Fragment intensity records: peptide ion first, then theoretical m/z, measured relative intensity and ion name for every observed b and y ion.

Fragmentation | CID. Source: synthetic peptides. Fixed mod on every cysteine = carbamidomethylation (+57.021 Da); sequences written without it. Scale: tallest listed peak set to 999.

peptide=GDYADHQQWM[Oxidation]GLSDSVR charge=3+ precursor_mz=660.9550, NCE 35
274.19	10	y2+
336.12	30	b3+
361.22	120	y3+
394.15	20	b7++
407.16	30	b4+
440.71	150	y8++
458.18	60	b8++
476.25	220	y4+
522.18	30	b5+
533.75	460	y9++
551.22	260	b9++
563.28	889	y5+
597.78	100	y10++
624.74	839	b10++
653.25	140	b11++
676.36	130	y6+
709.79	450	b12++
730.34	70	y12++
733.38	999	y7+
753.31	170	b13++
787.30	130	b7+
810.82	50	b14++
823.37	220	y14++
854.34	10	b15++
880.42	300	y8+
903.87	30	b16++
904.90	70	y15++
915.36	320	b8+
1066.50	50	y9+
1101.44	90	b9+

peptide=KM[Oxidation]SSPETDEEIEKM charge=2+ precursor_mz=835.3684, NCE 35
278.15	214	y2+
389.18	143	b7++
407.20	214	y3+
450.20	143	b4+
520.28	214	y4+
575.73	71	b10++
649.32	143	y5+
676.30	214	b6+
696.80	143	b12++
697.80	71	y12++
760.84	214	b13++
771.32	999	y13++
777.34	143	b7+
778.37	642	y6+
892.37	428	b8+
893.39	285	y7+
994.44	285	y8+
1021.41	143	b9+
1150.46	285	b10+
1220.54	714	y10+
1263.54	642	b11+
1307.57	143	y11+
1392.58	856	b12+
1394.60	500	y12+
1541.63	143	y13+

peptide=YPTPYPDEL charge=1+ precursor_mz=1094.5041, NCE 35
362.17	40	b3+
376.17	30	y3+
459.22	50	b4+
473.22	859	y4+
622.29	280	b5+
636.29	130	y5+
733.34	999	y6+
834.39	559	y7+
931.44	90	y8+
963.41	190	b8+

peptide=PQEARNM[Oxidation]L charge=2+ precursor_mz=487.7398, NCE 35
226.12	420	b2+
279.14	10	y2+
348.67	30	b6++
355.16	190	b3+
393.18	30	y3+
422.19	410	b7++
426.20	40	b4+
439.21	120	y7++
549.28	70	y4+
582.30	50	b5+
620.32	320	y5+
696.34	40	b6+
749.36	999	y6+
877.42	120	y7+

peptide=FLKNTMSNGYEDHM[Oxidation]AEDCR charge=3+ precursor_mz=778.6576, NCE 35
335.15	709	y2+
389.25	40	b3+
399.15	30	y6++
450.18	50	y3+
467.68	120	y7++
468.73	20	b8++
497.24	40	b9++
503.30	90	b4+
525.19	60	y8++
578.78	40	b10++
579.22	50	y4+
589.71	30	y9++
604.35	40	b5+
643.30	20	b11++
650.26	170	y5+
671.25	110	y10++
699.76	80	y11++
700.81	50	b12++
735.39	90	b6+
756.78	390	y12++
769.34	350	b13++
797.29	80	y6+
800.29	170	y13++
822.42	20	b7+
842.86	90	b14++
865.81	170	y14++
878.38	40	b15++
916.34	290	y15++
934.35	90	y7+
936.46	30	b8+
942.90	90	b16++
973.36	719	y16++
993.48	30	b9+
1000.41	999	b17++
1037.41	230	y17++
1049.38	30	y8+
1080.43	30	b18++
1093.95	20	y18++
1156.55	20	b10+
1178.42	20	y9+
1285.59	30	b11+
1398.50	10	y11+
1400.62	50	b12+

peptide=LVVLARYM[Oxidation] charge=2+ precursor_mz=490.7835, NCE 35
166.05	10	y1+
213.16	390	b2+
312.23	230	b3+
326.73	30	b6++
329.12	100	y2+
384.71	320	y6++
408.26	10	b7++
425.31	230	b4+
434.24	30	y7++
485.22	50	y3+
496.35	10	b5+
556.25	519	y4+
652.45	110	b6+
669.34	490	y5+
768.41	999	y6+
815.51	50	b7+
867.48	10	y7+

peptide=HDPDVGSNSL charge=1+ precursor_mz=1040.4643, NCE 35
350.15	20	b3+
420.21	10	y4+
465.17	50	b4+
477.23	20	y5+
564.24	120	b5+
576.30	80	y6+
621.26	30	b6+
708.29	40	b7+
788.38	999	y8+
822.34	120	b8+
903.41	70	y9+
909.37	130	b9+

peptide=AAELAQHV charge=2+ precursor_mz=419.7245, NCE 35
143.08	280	b2+
227.62	40	y4++
255.15	170	y2+
272.12	360	b3+
348.69	849	y6++
361.19	290	b7++
383.20	310	y3+
384.21	160	y7++
385.21	519	b4+
454.24	999	y4+
456.25	280	b5+
567.32	649	y5+
584.30	80	b6+
696.37	559	y6+
721.36	110	b7+
767.40	10	y7+